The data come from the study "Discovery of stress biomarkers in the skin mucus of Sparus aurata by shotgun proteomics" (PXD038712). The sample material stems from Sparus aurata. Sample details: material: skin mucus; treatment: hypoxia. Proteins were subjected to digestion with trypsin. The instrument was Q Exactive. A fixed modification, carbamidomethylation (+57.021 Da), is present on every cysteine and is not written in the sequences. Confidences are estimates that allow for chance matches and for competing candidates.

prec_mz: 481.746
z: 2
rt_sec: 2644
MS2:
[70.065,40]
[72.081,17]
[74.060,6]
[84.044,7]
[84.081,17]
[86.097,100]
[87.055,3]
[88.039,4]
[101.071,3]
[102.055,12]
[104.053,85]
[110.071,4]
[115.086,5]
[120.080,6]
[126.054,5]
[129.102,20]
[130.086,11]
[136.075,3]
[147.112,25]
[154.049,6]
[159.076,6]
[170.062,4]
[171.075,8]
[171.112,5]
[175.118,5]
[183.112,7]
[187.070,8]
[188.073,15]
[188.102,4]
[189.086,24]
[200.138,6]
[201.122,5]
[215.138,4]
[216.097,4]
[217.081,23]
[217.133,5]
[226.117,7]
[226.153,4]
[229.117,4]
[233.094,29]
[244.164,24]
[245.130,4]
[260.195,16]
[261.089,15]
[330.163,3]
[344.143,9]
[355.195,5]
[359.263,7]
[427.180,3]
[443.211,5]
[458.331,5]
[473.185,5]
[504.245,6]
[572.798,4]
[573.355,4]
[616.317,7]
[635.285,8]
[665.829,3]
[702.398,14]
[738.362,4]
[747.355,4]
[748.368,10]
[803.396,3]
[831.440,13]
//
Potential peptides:
#1 MEEDVVLK	high
Measured neutral mass: 961.477 Da
Fragment ions: 147.11: y1 | 260.20: y2 | 359.26: y3 | 458.33: y4 | 573.36: y5 | 702.40: y6 | 831.44: y7 | 261.09: b2 | 129.10: y1-H2O | 130.09: y1-NH3 | 233.09: a2 | 344.14: int EDV | 443.21: int EDVV | 473.19: int EEDV | 72.08: imm(V) | 84.04: imm(E-H2O) | 84.08: imm(K-NH3) | 86.10: imm(L/I) | 88.04: imm(D) | 102.06: imm(E) | 104.05: imm(M)
Probable second peptide in the scan: SELMMEPK, 2+, precursor 482.73. Ions: 217.08: b2 | 244.16: y2 | 330.16: b3 | 504.25: y4 | 635.29: y5 | 748.37: y6